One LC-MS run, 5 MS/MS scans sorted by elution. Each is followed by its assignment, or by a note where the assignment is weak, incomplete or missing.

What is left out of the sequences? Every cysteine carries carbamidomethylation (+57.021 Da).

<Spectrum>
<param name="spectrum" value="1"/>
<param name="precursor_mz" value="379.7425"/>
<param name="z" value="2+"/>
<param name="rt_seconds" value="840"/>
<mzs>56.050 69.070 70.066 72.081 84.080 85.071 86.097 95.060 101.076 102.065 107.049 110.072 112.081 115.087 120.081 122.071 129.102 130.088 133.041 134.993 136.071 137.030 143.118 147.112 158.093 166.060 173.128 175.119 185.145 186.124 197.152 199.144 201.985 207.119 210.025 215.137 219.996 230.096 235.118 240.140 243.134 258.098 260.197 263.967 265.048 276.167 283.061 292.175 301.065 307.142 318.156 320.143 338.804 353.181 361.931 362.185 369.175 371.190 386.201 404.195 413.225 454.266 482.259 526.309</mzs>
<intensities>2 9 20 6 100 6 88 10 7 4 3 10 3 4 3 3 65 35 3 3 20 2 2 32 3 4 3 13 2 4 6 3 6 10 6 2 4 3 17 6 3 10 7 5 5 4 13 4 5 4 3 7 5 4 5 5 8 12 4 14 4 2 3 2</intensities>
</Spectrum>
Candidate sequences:
1) TLGNILK, tentative, 55%
2) anything else, tentative, 45%
Explained peaks: 147.11 [y1]; 260.20 [y2]; 215.14 [b2]; 386.20 [b4]; 129.10 [y1-H2O]; 130.09 [y1-NH3]; 369.18 [b4-NH3]; 482.26 [b5-NH3]; 84.08 [imm(K-NH3)]; 86.10 [imm(L/I)]

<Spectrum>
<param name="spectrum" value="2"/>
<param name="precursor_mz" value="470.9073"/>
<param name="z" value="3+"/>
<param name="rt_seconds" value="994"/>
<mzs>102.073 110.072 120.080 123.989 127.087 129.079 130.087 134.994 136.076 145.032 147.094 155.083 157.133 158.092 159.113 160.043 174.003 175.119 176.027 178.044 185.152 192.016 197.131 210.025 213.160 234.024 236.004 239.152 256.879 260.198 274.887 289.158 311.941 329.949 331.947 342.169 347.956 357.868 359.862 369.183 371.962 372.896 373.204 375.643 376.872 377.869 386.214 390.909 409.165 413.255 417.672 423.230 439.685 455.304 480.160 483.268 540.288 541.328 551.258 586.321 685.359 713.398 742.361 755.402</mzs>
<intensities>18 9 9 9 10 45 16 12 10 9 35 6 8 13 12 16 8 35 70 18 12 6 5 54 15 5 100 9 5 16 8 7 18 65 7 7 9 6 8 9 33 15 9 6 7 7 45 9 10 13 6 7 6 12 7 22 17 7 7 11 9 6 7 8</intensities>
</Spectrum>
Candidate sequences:
1) VRGGLSDGEGPPGGR, fairly confident, 90%
Molecular formula: C57H95N21O21
Calculated mass: 1409.7011 Da
Order not fixed by the main ion series: V1-D7, G8-E9
Explained peaks: 175.12 [y1]; 289.16 [y3]; 386.21 [y4]; 483.27 [y5]; 540.29 [y6]; 685.36 [b7]; 158.09 [y1-NH3]; 369.18 [y4-NH3]; 239.15 [b2-NH3]; 120.08 [b2-NH3(2+)]

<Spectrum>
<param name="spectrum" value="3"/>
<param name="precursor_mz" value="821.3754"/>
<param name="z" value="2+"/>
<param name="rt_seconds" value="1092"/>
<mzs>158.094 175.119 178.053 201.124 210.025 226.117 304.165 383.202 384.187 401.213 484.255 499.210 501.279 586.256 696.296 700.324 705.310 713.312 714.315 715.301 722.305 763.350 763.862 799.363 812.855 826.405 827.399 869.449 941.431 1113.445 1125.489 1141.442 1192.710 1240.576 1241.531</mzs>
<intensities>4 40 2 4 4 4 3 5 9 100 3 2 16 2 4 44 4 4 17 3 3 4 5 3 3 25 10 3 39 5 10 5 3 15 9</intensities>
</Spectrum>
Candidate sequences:
1) DLPNRTEDPSDPER isolated at M+1, tentative, 50%
2) DLPN(deam)RTEDPSDPER, doubtful, 20%
3) anything else, doubtful, 30%
Explained peaks under the best match: 175.12 [y1]; 304.17 [y2]; 401.21 [y3]; 700.32 [y6]; 826.41 [b7]; 941.43 [b8]; 158.09 [y1-NH3]; 383.20 [y3-H2O]; 384.19 [y3-NH3]; 499.21 [y4-NH3]; 201.12 [a2]

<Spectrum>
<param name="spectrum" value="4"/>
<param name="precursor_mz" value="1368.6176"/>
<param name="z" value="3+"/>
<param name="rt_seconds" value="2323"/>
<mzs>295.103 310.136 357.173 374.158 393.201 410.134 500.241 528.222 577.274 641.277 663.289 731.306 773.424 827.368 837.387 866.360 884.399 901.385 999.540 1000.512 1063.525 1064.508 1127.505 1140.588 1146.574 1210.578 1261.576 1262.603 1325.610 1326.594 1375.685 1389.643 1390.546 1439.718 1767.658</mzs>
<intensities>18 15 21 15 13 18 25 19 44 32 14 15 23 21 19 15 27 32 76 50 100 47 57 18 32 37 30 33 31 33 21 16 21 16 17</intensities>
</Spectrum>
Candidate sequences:
1) PSPPLSNASQMGSSMSGGAGYQSGAHQGQFDHGSGSLSPSKK, doubtful, 20%
2) DLVDFASTSQAFGEDPSSHEKTRGEEEGSEN(deam)HAEKPGK, doubtful, 20%
3) DLVDFASTSQAFGEDPSSHEKTRGEEEGSENHAEKPGK isolated at M+1, doubtful, 10%
4) anything else, tentative, 50%
Explained peaks under the best match: none

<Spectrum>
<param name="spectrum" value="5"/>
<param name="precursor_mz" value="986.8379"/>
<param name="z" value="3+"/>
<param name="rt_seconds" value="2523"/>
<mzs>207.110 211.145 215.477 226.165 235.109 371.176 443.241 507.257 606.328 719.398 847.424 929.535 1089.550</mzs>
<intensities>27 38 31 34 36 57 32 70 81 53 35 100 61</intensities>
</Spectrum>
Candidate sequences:
1) YASILM(ox)GISDGVGTLSGMVCPIIVGAMTK isolated at M+1, doubtful, 35%
2) YASILMGISDGVGTLSGM(ox)VCPIIVGAMTK isolated at M+1, doubtful, 25%
3) anything else, tentative, 40%
Explained peaks under the best match: 507.26 [y5]; 606.33 [y6]; 719.40 [y7]; 929.54 [y9]; 235.11 [b2]; 847.42 [b8-H2O]; 207.11 [a2]; 211.15 [PI internal]; 371.18 [CPI internal]

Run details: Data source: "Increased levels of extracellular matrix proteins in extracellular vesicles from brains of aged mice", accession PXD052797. The sample under study is from Mus musculus. Hemibrains collagenase-digested, differential centrifugation, sucrose gradient ultracentrifugation (EV fraction 2); 5 µg protein SDS-PAGE, three gel fractions per lane, trypsin digestion; LC-MS/MS on Q Exactive HF-X; spectral counting. Sample conditions: strain: C57BL/6J; material: brain extracellular vesicles. The proteins had been digested by trypsin.